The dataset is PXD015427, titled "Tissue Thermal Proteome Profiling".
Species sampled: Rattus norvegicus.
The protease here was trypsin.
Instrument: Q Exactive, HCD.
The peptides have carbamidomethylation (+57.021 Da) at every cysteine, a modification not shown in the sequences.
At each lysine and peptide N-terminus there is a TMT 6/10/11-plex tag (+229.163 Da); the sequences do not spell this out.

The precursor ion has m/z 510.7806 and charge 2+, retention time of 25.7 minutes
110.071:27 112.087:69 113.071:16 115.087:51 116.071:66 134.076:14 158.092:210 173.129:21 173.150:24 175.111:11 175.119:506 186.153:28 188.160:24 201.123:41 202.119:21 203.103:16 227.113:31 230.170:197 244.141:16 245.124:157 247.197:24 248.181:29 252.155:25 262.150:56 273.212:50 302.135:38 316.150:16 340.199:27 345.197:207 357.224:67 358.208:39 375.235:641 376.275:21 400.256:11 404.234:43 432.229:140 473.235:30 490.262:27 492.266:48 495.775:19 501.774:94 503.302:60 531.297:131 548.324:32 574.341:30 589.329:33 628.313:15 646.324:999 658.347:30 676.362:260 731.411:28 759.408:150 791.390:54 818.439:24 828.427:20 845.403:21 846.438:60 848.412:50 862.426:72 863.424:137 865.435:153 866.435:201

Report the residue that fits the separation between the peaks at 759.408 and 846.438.
It works out to 87.030, which fits serine (S) (residue mass 87.032).

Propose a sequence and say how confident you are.
DSVDLSR (0.99)

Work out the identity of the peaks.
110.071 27 unassigned
112.087 69 imm(R-NH3)
113.071 16 unassigned
115.087 51 unassigned
116.071 66 unassigned
134.076 14 unassigned
158.092 210 y1-NH3
173.129 21 int LS-CO
173.150 24 unassigned
175.111 11 unassigned
175.119 506 y1
186.153 28 unassigned
188.160 24 unassigned
201.123 41 int LS
202.119 21 unassigned
203.103 16 unassigned
227.113 31 unassigned
230.170 197 cleaved tag
244.141 16 y2-H2O
245.124 157 y2-NH3
247.197 24 unassigned
248.181 29 unassigned
252.155 25 unassigned
262.150 56 y2
273.212 50 unassigned
302.135 38 int SVD
316.150 16 int DLS
340.199 27 unassigned
345.197 207 b1
357.224 67 y3-H2O
358.208 39 y3-NH3
375.235 641 y3
376.275 21 unassigned
400.256 11 unassigned
404.234 43 a2
432.229 140 b2
473.235 30 y4-NH3
490.262 27 y4
492.266 48 unassigned
495.775 19 unassigned
501.774 94 p-H2O++
503.302 60 a3
531.297 131 b3
548.324 32 unassigned
574.341 30 unassigned
589.329 33 y5
628.313 15 b4-H2O
646.324 999 b4
658.347 30 y6-H2O
676.362 260 y6
731.411 28 a5
759.408 150 b5
791.390 54 unassigned
818.439 24 a6
828.427 20 b6-H2O
845.403 21 unassigned
846.438 60 b6
848.412 50 unassigned
862.426 72 unassigned
863.424 137 unassigned
865.435 153 unassigned
866.435 201 unassigned